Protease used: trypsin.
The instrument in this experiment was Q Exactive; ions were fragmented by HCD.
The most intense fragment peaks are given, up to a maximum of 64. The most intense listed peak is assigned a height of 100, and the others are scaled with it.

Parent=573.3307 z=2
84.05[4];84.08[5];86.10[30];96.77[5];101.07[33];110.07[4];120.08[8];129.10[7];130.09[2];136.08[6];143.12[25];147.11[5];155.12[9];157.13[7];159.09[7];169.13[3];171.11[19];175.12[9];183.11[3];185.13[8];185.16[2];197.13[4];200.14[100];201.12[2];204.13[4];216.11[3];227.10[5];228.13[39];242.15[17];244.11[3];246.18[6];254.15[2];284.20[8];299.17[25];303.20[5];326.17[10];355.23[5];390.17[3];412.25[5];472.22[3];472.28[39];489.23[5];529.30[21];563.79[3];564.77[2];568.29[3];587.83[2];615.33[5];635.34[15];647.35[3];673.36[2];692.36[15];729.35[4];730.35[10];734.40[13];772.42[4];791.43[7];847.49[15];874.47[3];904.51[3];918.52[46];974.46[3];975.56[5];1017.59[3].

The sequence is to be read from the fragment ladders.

The precursor's neutral mass is 1144.647 Da, given m/z 573.3307 and charge 2+.

Here is the y series, read from the C-terminus and starting from water plus a proton (19.018):
y1 147.11: +128.09 = K
y2 246.18: +99.07 = V
y4 472.28: +226.10 = a gap (could be E + P, in either order)
y5 635.34: +163.06 = Y
y6 734.40: +99.06 = V
y7 847.49: +113.09 = L/I
y8 918.52: +71.03 = A
y9 1017.59: +99.07 = V
Mass difference, last y ion to MH+: 128.06 = A with the terminal +57.02

Take a proton (1.007) as the start and read the b series from the N-terminus:
b2 228.13: +227.12 = a gap (could be A + R, or L/I + N, or Q + V, in either order)
b3 299.17: +71.04 = A
b4 412.25: +113.08 = L/I

That gives (cam)-AVALVY{226.10}VK; these steps do not settle the rest. L is written for L/I.

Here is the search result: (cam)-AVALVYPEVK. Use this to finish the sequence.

226.10 Da is PE, whose residues add up to 226.095.
The whole peptide comes to 1144.649 Da, against 1144.647 measured.

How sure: probable
Peak annotations: 147.11 [y1] | 246.18 [y2] | 472.28 [y4] | 635.34 [y5] | 734.40 [y6] | 847.49 [y7] | 918.52 [y8] | 1017.59 [y9] | 228.13 [b2] | 299.17 [b3] | 412.25 [b4] | 129.10 [y1-H2O] | 130.09 [y1-NH3] | 101.07 [a1] | 200.14 [a2] | 143.12 [int(VA-CO)] | 157.13 [int(AL-CO)] | 171.11 [int(VA)] | 185.13 [int(AL)] | 227.10 [int(PE)] | 284.20 [int(VAL)] | 326.17 [int(PEV)] | 390.17 [int(YPE)] | 489.23 [int(VYPE)] | 84.05 [imm. E-H2O] | 84.08 [imm. K-NH3] | 86.10 [imm. L/I] | 136.08 [imm. Y]